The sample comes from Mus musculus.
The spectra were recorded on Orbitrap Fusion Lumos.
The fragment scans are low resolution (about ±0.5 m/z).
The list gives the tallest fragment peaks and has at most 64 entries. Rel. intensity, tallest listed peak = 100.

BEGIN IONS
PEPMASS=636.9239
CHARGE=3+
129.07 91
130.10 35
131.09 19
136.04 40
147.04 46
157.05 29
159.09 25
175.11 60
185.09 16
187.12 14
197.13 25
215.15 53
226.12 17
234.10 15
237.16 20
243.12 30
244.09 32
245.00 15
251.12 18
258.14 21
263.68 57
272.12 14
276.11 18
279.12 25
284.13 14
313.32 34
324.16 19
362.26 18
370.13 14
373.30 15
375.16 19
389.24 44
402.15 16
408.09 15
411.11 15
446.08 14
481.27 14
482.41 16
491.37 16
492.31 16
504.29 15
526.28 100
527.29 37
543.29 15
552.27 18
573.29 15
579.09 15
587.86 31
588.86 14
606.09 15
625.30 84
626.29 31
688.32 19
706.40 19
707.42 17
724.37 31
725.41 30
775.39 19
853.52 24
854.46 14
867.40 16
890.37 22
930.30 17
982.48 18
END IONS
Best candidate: ELVS[Phospho]SSSSGSDSDSEVEK
Estimated confidence: speculative, 35%
Not ruled out: ELVSS[Phospho]SSSGSDSDSEVEK (speculative, 30%); ELVSSSSSGSDS[Phospho]DSEVEK (speculative, 10%); ELVSSSSSGSDSDS[Phospho]EVEK (speculative, 5%)
Species: Mus musculus
Fragment matches for the leading candidate: y1 (147.04), y2 (276.11), y3 (375.16), y4 (504.29), y6 (706.40), b2 (243.12), y1-H2O (129.07), y2-H2O (258.14), y5-H2O (573.29), y6-H2O (688.32), b3-H2O (324.16), a2 (215.15), y7-H2O or y15-H2O++ (775.39), y17++ or y8-H2O (890.37)